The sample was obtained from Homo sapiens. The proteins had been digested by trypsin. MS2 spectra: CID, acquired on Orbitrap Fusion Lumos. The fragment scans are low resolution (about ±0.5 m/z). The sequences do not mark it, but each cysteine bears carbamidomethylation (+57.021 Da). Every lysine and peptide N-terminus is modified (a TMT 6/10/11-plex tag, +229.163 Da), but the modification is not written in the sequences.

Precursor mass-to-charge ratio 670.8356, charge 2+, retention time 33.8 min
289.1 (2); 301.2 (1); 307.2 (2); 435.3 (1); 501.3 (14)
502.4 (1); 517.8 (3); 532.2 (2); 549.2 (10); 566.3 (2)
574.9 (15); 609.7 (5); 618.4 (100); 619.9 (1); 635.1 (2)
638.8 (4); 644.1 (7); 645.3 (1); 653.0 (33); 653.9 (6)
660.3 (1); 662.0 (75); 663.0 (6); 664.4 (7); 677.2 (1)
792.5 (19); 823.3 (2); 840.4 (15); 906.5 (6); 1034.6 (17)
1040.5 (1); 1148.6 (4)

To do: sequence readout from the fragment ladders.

The precursor at m/z 670.8356 with charge 2+ has a neutral mass of 1339.657 Da.

y ladder from the C-terminus, baseline water + proton = 19.018:
y(n) 307.2: +288.2 = possibly C(+57.02) + Q
y(n) 435.3: +128.1 = Q
y(n) 549.2: +113.9 = N
y(n) 840.4: +291.2 = possibly C(+57.02) + M, or Q + Y
MH+ exceeds the last y ion by 500.3, corresponding to possibly D + R, after taking off the terminal +229.16

b ladder from the N-terminus, baseline proton = 1.007:
b1 301.2: +300.2 = A with the terminal +229.16
b3 501.3: +200.1 = possibly A + E, or L/I + S, or T + V
b4 664.4: +163.1 = Y
b5 792.5: +128.1 = Q
b6 906.5: +114.0 = N
b7 1034.6: +128.1 = Q
b8 1148.6: +114.0 = N
Last b ion to whole peptide (MH+, less water): 174.1 = tentatively S + S

Reading, N- to C-terminus: A{200.1}YQNQN{174.1} (unresolved stretches are given as masses).

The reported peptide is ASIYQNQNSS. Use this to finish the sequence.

200.1 = SI (calculated 200.116)
174.1 = SS (calculated 174.064)
Peptide mass: 1339.657 Da (calculated).

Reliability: firm, 99%
Assigned peaks:
ion	m/z
precursor-H2O^2	662.0
b5	792.5
b7	1034.6
y7	840.4
b3	501.3
y5	549.2
b4	664.4
b6	906.5
b8	1148.6
y5-NH3	532.2
y3	307.2
y6-NH3	660.3
y4	435.3
b1	301.2
b3 13C	502.4